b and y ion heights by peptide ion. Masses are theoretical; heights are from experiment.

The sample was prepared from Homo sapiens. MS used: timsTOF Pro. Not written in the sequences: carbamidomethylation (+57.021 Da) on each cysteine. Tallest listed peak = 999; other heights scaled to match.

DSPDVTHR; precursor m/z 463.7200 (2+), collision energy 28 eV
300.119 823 b3
413.226 768 y3
512.294 999 y4
627.321 518 y5
724.374 564 y6

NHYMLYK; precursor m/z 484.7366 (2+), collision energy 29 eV
252.109 461 b2
415.172 999 b3
546.213 658 b4
554.301 784 y4
659.297 461 b5
717.364 474 y5
854.423 632 y6

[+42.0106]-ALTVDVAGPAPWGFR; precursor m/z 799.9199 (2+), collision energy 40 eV
328.187 999 b3
427.255 443 b4
542.282 282 b5
641.350 308 b6
662.341 148 y5
712.388 198 b7
769.409 80 b8
830.431 472 y7
887.452 198 y8
958.489 278 y9
1057.558 198 y10
1172.585 194 y11

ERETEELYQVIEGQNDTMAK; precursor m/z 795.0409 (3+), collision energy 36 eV
553.761 668 y10^2+
589.770 236 b9^2+
603.295 770 y11^2+
639.304 844 b10^2+
667.324 742 y12^2+
679.308 385 y6
748.856 500 y13^2+
774.326 621 b6
807.367 763 y7
864.388 999 y8
887.411 526 b7
993.431 587 y9
1050.474 742 b8
1106.515 587 y10
1178.532 635 b9
1205.583 547 y11
1277.601 209 b10
1333.642 162 y12